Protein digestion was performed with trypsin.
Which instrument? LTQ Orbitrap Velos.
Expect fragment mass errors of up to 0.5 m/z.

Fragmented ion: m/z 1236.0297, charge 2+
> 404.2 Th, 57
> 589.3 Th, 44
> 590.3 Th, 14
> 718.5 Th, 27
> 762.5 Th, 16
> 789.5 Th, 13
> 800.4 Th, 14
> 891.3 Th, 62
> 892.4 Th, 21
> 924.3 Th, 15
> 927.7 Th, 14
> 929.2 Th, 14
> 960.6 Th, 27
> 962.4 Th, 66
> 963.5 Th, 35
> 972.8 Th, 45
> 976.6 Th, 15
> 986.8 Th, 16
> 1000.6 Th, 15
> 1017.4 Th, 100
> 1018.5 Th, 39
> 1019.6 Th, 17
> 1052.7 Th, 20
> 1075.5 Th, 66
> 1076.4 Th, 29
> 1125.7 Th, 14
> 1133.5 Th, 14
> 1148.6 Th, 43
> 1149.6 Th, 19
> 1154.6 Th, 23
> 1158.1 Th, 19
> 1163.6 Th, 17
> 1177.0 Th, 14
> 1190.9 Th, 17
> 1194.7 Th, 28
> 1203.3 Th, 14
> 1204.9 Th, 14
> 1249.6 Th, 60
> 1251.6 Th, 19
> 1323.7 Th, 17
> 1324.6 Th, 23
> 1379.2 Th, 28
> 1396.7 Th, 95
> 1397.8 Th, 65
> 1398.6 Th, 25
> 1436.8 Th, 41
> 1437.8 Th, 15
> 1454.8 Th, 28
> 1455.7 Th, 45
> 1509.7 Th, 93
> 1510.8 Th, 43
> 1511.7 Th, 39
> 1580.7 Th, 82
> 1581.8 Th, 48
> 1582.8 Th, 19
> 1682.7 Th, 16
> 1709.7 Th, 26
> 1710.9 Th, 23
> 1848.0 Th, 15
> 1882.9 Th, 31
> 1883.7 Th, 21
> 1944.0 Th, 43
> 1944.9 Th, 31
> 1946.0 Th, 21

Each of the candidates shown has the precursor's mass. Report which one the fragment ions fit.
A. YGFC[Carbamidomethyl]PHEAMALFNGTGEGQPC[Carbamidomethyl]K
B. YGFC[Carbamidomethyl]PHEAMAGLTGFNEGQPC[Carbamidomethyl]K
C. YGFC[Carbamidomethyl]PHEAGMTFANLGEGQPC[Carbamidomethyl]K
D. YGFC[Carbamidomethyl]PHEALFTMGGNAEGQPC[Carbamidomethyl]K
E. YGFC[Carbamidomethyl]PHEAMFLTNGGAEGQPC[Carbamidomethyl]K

D, namely YGFC[Carbamidomethyl]PHEALFTMGGNAEGQPC[Carbamidomethyl]K. b and y ions that find a matching peak: 17 for A, 16 for B, 19 for C, 27 for D and 20 for E.

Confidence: 0.99
Marked peaks: 404.2 y3+; 589.3 y5+; 590.3 y5+ 13C; 718.5 y6+; 762.5 b6+; 789.5 y7+; 891.3 b7+; 892.4 b7+ 13C; 960.6 y9+; 962.4 b8+; 963.5 b8+ 13C; 972.8 y18++; 1017.4 y10+; 1018.5 y10+ 13C; 1052.7 y19++; 1075.5 b9+; 1076.4 b9+ 13C; 1148.6 y11+; 1149.6 y11+ 13C; 1154.6 y21++; 1249.6 y12+; 1323.7 b11+; 1396.7 y13+; 1397.8 y13+ 13C; 1509.7 y14+; 1510.8 y14+ 13C; 1580.7 y15+; 1581.8 y15+ 13C; 1682.7 b15+; 1709.7 y16+; 1710.9 y16+ 13C; 1882.9 b17+; 1883.7 b17+ 13C; 1944.0 y18+; 1944.9 y18+ 13C